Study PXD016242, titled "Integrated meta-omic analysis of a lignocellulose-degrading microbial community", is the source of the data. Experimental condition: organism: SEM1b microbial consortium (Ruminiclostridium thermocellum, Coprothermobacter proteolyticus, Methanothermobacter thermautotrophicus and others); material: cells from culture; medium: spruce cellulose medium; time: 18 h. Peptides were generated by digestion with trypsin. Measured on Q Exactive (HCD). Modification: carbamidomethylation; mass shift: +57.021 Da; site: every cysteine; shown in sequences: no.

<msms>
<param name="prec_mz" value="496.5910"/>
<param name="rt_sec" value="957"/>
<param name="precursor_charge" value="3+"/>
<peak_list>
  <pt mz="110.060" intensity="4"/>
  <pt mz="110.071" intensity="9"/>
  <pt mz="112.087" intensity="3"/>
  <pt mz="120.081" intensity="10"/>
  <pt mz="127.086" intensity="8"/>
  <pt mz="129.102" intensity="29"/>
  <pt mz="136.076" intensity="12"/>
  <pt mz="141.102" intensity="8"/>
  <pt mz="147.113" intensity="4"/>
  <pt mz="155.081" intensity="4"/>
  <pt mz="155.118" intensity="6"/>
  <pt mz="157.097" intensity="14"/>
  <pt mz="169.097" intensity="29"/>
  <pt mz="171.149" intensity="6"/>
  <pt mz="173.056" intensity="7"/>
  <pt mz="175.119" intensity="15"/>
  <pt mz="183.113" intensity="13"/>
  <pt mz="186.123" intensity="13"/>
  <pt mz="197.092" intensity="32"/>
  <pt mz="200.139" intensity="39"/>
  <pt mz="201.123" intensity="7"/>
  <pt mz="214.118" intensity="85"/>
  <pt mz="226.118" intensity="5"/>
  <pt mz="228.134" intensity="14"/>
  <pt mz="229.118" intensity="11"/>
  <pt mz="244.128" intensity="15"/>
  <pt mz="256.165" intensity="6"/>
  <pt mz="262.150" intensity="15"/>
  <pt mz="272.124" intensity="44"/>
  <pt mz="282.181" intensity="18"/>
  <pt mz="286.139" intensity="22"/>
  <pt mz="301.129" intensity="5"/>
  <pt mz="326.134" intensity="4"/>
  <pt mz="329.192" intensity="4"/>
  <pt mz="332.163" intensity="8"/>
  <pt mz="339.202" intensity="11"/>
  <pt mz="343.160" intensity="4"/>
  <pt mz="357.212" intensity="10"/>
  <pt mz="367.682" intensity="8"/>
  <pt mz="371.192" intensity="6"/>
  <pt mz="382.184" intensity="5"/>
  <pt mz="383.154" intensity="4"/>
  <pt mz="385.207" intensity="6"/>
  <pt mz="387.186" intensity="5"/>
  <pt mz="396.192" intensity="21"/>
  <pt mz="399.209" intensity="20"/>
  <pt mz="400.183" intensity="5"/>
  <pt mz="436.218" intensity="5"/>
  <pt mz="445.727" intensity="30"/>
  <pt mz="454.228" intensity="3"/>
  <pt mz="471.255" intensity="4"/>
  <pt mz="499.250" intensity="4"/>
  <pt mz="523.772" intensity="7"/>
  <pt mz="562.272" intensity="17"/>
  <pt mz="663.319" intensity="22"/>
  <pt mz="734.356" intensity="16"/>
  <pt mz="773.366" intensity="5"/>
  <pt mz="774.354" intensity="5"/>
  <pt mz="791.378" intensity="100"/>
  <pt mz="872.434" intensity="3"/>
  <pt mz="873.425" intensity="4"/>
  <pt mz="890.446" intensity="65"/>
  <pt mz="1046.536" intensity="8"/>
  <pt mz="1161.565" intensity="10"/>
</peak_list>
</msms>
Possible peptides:
* VNIDGVVGATYHSR	99%
Modifications: none
Share of listed intensity explained: 82%
Backbone bonds with an ion: 12 of 13
Taxon: Coprothermobacter proteolyticus
Residues whose order the peaks leave open: V1-N2
Identified fragments: y1 = 175.119, y2 = 262.150, y3 = 399.209, y4 = 562.272, y5 = 663.319, y5++ = 332.163, y6 = 734.356, y6++ = 367.682, y7 = 791.378, y7++ = 396.192, y8 = 890.446, y8++ = 445.727, y10 = 1046.536, y10++ = 523.772, y11 = 1161.565, b2 = 214.118, b5 = 499.250, y3-NH3 = 382.184, y7-H2O = 773.366, y7-NH3 = 774.354, y7-H2O++ = 387.186, y8-H2O = 872.434, y8-NH3 = 873.425, b2-NH3 = 197.092, a2 = 186.123, a5 = 471.255, internal-GV-CO = 129.102, internal-GV = 157.097, internal-DG = 173.056, internal-NI-CO = 200.139, internal-ID-CO = 201.123, internal-NI = 228.134, internal-ID = 229.118, internal-GVV = 256.165, internal-DGV = 272.124, internal-IDG = 286.139, internal-YH = 301.129, internal-NID = 343.160, internal-DGVV = 371.192, internal-IDGV = 385.207, internal-NIDG = 400.183, Imm-H = 110.071, Imm-R-NH3 = 112.087, Imm-Y = 136.076